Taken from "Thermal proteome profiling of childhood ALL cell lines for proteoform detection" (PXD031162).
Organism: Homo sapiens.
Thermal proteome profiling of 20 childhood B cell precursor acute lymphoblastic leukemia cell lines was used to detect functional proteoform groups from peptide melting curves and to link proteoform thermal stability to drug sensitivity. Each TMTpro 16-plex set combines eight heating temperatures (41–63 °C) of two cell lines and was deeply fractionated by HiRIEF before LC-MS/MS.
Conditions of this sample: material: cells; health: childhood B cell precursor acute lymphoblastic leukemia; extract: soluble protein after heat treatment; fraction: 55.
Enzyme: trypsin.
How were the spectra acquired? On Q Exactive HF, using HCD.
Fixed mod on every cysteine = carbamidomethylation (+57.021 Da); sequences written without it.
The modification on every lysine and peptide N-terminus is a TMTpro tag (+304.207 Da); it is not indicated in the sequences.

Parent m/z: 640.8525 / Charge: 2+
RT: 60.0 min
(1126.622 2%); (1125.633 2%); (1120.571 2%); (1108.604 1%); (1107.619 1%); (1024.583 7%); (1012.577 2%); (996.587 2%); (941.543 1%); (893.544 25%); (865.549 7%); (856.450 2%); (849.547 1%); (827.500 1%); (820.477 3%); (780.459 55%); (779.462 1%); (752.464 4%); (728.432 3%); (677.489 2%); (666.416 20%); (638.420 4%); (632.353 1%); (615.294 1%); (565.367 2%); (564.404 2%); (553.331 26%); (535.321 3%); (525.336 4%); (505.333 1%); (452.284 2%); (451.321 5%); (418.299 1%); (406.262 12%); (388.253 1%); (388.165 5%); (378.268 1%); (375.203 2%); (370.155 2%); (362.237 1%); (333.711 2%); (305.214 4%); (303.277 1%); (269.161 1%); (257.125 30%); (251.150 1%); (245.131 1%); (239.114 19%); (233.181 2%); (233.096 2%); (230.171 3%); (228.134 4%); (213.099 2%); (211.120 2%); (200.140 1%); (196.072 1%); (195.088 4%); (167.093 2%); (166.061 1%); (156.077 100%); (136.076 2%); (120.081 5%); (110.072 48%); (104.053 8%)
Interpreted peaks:
  156.077 y1
  257.125 y2
  388.165 y3
  615.294 y5
  406.262 b1
  553.331 b2
  666.416 b3
  780.459 b4
  893.544 b5
  1024.583 b6
  1125.633 b7
  239.114 y2-H2O
  370.155 y3-H2O
  535.321 b2-H2O
  1107.619 b7-H2O
  1108.604 b7-NH3
  378.268 a1
  525.336 a2
  638.420 a3
  752.464 a4
  865.549 a5
  996.587 a6
  200.140 int. IN-CO
  228.134 int. IN
  233.096 int. MT
  245.131 int. LM
  375.203 int. FIN
  104.053 immonium M
  110.072 immonium H
  120.081 immonium F
  305.214 intact tag
Possible peptides:
- TFINLMTH (99%)
Formula: C52[13C]7H94N12[15N]2O15S | Precursor error: -1.2 ppm | Share of listed intensity explained: 87% | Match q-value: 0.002 | From protein: V-type proton ATPase subunit H (ATP6V1H, Q9UI12) | Position in protein: 76-83 | Stretches of unproven order: none